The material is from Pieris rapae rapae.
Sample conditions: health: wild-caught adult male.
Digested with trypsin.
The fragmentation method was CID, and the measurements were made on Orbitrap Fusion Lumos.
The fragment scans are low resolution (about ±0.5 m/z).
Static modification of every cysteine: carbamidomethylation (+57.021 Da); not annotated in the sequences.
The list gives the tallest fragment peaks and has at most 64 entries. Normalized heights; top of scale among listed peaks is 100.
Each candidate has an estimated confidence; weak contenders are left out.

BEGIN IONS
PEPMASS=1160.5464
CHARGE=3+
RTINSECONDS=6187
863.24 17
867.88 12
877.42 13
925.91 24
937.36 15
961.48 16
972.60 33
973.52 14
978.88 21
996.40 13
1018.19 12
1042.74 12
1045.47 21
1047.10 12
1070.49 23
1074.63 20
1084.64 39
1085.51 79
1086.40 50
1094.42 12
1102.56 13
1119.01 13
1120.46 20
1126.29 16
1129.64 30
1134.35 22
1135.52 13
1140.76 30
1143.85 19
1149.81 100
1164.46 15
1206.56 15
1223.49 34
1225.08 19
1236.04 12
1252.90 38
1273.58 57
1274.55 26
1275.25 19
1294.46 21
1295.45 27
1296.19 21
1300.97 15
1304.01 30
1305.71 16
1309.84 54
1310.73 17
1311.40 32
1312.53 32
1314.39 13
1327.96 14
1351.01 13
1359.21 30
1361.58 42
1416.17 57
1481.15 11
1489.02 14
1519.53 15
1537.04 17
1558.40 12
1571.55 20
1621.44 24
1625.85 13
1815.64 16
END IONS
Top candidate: LAEEYGTVATFEPQPIEDWPGNGTFVYFSSK
Probability correct: 90%
Competing matches: -
Molecular formula: C162H227N35O51
Theoretical neutral mass: 3478.6245 Da
Precursor error: -2.1 ppm
Share of listed intensity explained: 28%
Backbone bonds with an ion: 8 of 30
Order not fixed by the main ion series: L1-E4, Y5-A9, T10-E12, P13-Q14, P15-I16, E17-D18, P20-G23, T24-K31
Annotation: {"978.88": "y8", "1304.01": "y12", "867.88": "y15++ +EDW", "972.60": "y17++ +PI", "1085.51": "y19++ +PQ", "1273.58": "y22++ +TFE", "1519.53": "y27++", "1537.04": "b14", "996.40": "b18++", "1571.55": "b28-H2O++", "1149.81": "y10 or y20++", "1223.49": "y21++ or b22++"}